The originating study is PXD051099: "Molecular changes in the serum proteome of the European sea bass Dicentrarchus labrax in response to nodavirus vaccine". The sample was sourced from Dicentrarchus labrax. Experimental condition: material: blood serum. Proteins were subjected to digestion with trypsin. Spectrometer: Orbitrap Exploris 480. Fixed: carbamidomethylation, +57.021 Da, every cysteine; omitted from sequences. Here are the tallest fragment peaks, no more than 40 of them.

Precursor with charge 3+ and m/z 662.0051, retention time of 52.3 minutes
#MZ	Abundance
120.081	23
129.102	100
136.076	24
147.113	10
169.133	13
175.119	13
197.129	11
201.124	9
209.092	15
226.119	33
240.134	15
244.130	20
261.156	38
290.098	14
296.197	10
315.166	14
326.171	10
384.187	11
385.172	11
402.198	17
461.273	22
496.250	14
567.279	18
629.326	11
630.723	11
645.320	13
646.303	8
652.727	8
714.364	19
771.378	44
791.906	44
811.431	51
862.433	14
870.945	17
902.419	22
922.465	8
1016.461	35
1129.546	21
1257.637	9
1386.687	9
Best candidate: DKGTPVEKLNMGFATYGR
Probability: 98%
Modifications: none
Elemental formula: C87H138N24O27S
Precursor mass error: +2.6 ppm
Bond coverage: 12 of 17
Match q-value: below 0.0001
Peak labels: 791.906: y14^2, 771.378: y7, 1016.461: y9, 226.119: b2-H2O, 136.076: imm. Y, 120.081: imm. F, 902.419: y8, 1129.546: y10, 244.130: b2, 714.364: y6, 567.279: y5, 402.198: b4, 870.945: y16^2, 496.250: y4, 862.433: y16-NH3^2, 169.133: int PV-CO, 175.119: y1, 197.129: int PV, 629.326: y11^2, 385.172: b4-NH3, 384.187: b4-H2O, 326.171: int PVE, 1386.687: y12, 1257.637: y11